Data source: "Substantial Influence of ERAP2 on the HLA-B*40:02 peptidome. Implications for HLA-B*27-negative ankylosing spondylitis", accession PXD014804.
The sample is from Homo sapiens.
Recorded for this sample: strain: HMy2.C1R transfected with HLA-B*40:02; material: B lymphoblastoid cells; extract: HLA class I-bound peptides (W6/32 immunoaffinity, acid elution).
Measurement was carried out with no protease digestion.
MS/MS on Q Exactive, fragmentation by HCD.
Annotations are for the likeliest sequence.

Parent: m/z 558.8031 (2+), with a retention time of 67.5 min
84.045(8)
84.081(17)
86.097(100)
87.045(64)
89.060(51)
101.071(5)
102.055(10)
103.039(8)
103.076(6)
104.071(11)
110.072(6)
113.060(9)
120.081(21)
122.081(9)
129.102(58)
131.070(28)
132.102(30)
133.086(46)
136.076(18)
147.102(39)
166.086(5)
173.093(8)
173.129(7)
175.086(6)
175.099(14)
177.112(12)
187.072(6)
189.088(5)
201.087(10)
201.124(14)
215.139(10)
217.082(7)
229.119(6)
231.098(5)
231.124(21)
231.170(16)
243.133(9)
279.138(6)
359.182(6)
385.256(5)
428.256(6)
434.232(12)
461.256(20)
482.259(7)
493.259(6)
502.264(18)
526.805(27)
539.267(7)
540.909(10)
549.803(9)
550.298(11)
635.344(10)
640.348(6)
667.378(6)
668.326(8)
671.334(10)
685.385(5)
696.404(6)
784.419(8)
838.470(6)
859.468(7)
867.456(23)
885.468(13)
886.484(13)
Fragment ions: 84.045 [a1]; 84.081 [K-NH3 immonium]; 86.097 [L/I immonium]; 101.071 [Q immonium]; 102.055 [E immonium]; 132.102 [y1]; 215.139 [y2-CH4SO]; 279.138 [y2]; 482.259 [b4]; 493.259 [b8²⁺]; 526.805 [precursor-CH4SO²⁺]; 549.803 [precursor-H2O²⁺]; 635.344 [y5]; 838.470 [b7]
Assignment: [Gln->pyro-Glu]-QEKIDKLM[Oxidation]I (confidence 0.85) / other (confidence 0.15)
Formula: C49H85N11O16S; Calculated mass: 1115.5896 Da; Precursor mass error: +1.8 ppm; Share of listed intensity explained: 26%; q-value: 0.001; Precursor neutral mass: 1115.592 Da; Order taken from the database: Q1-I4, D5-L7